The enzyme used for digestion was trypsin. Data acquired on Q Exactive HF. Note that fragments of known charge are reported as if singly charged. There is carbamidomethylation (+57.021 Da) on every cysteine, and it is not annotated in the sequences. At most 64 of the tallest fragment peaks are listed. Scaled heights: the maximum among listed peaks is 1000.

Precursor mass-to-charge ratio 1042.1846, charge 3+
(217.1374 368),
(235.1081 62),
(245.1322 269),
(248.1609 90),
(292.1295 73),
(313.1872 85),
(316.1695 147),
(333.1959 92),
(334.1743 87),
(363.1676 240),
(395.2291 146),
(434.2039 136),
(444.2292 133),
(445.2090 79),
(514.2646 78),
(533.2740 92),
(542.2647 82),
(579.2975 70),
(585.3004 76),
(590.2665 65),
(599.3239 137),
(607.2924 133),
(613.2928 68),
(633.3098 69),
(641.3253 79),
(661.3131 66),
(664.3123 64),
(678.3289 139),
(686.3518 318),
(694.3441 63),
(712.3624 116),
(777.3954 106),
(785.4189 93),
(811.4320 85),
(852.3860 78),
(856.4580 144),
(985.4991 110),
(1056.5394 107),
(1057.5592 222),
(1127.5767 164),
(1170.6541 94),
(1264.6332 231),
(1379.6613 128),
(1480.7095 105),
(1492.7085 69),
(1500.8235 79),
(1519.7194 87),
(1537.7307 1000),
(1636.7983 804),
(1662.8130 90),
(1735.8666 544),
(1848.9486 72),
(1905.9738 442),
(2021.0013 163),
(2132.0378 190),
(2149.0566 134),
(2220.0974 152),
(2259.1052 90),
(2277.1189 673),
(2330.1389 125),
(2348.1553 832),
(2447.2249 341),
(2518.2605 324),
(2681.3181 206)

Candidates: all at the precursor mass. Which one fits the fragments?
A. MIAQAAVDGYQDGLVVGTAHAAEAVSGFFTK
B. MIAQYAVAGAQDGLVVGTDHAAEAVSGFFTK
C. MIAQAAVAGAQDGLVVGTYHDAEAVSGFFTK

B, that is, MIAQYAVAGAQDGLVVGTDHAAEAVSGFFTK.

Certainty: secure, 99%
Peak annotations: 1537.7307 (y15) | 2348.1553 (y24) | 1636.7983 (y16) | 2277.1189 (y23) | 1735.8666 (y17) | 1905.9738 (y19) | 217.1374 (a2) | 2447.2249 (y25) | 2518.2605 (y26) | 686.3518 (y6) | 245.1322 (b2) | 363.1676 (int AQY) | 1264.6332 (y12) | 2681.3181 (y27) | 2132.0378 (y21-NH3) | 1127.5767 (y11) | 2021.0013 (y20) | 2220.0974 (y22) | 316.1695 (b3) | 395.2291 (y3) | 856.4580 (y8) | 678.3289 (b6) | 599.3239 (y5) | 434.2039 (int AQYA) | 2149.0566 (y21) | 444.2292 (b4) | 607.2924 (b5) | 1379.6613 (y13) | 2330.1389 (y24-H2O) | 985.4991 (y9) | 1056.5394 (y10) | 777.3954 (b7) | 1480.7095 (y14) | 785.4189 (y7) | 248.1609 (y2) | 2259.1052 (y23-H2O) | 334.1743 (int YAV) | 1519.7194 (y15-H2O) | 313.1872 (int IAQ) | 292.1295 (int QY) | 1848.9486 (y18) | 579.2975 (a5) | 590.2665 (b5-NH3) | 235.1081 (int YA)